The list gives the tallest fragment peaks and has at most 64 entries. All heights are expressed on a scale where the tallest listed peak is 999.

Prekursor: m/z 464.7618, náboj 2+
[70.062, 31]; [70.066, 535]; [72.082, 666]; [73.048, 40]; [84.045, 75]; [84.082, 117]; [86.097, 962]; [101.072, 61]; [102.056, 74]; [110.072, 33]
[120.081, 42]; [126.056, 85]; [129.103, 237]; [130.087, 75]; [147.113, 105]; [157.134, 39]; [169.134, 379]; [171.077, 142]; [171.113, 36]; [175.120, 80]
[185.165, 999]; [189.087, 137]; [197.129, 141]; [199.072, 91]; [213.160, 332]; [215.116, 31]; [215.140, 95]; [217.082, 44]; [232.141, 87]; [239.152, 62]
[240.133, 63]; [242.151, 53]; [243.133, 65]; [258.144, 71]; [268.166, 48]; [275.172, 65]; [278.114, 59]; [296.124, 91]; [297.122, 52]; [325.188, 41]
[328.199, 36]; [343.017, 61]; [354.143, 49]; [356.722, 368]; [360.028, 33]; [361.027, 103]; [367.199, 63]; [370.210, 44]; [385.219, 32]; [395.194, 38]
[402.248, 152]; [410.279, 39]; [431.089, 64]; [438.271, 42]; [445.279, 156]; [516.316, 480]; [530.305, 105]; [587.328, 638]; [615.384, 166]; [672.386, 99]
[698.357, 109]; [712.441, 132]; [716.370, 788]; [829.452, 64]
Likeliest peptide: VLEGGAGIGR
Estimated confidence: 0.90
Modified residues: none | Bonds covered: 7 of 9 | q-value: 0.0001 | Protein: Alpha N-terminal protein methyltransferase 1 (FUG_LOCUS477732, A0A2H3H9C0) | Protein's organism: Gibberella zeae
Marked peaks: y1 +R (175.120), y2 +G (232.141), y4 +GI (402.248), y6 +GA (530.305), y7 +G (587.328), y8 +E (716.370), y9 +L (829.452), b2 +VL (213.160), y2-NH3 (215.116), y3-NH3 (328.199), y4-NH3 (385.219), y8-H2O (698.357), a2 (185.165), GI internal (171.113), LE-CO internal (215.140), AGI internal (242.151), LE internal (243.133), Imm-V (72.082), Imm-E-H2O (84.045), Imm-L/I (86.097), Imm-E (102.056)
Likely also present: ESPVAGLQK/2 at m/z 464.76, with y1 (147.113), b2 (217.082), y2 (275.172), y4 (445.279), y5 (516.316), y6 (615.384), y7 (712.441)

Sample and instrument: Origin (species): Fusarium graminearum. Recorded for this sample: extract: stress granule-enriched fraction. Proteins were cut into peptides with trypsin. Spectra were acquired on Q Exactive.